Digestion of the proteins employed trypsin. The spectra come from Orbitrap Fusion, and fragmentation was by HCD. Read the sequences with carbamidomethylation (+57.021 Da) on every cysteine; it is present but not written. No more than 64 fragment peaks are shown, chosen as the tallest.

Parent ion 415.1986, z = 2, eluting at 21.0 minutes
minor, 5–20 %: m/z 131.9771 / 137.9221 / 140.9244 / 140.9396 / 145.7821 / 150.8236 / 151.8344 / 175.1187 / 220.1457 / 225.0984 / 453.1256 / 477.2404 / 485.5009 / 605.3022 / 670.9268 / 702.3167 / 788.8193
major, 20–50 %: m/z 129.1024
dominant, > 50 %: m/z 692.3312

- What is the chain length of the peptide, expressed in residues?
  7 amino acid residues.

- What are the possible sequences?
  HSQSSQR 99%

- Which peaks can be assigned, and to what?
  m/z 175.12: y_1
m/z 225.10: b_2
m/z 477.24: y_4
m/z 605.30: y_5
m/z 692.33: y_6